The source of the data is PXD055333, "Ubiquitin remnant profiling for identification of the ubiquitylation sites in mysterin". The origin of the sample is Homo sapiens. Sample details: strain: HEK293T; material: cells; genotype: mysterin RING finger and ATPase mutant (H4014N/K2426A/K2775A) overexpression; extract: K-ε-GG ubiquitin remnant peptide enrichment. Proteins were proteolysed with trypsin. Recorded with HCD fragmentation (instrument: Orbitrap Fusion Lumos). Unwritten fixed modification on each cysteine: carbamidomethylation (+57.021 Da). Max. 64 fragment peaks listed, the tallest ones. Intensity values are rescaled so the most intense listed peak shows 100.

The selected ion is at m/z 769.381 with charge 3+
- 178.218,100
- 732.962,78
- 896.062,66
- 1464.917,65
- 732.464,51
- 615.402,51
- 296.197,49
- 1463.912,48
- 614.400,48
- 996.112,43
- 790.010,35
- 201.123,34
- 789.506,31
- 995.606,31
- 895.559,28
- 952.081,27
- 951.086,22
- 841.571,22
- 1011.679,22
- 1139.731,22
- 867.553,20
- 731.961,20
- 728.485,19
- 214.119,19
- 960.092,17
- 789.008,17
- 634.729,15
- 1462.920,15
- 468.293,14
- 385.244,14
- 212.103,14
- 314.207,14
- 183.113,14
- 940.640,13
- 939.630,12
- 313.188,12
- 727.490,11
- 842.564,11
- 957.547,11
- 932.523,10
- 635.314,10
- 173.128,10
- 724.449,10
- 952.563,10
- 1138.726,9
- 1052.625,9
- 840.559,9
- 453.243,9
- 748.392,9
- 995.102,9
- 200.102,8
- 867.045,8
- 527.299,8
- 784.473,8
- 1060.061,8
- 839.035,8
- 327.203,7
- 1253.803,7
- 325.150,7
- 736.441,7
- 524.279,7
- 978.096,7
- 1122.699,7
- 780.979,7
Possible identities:
* SEMEVQDAELK(gg)ALLQSSASR | 60%
* none of these | 40%
Fragment ions: 932.523 is y9, 635.314 is y6, 748.392 is y7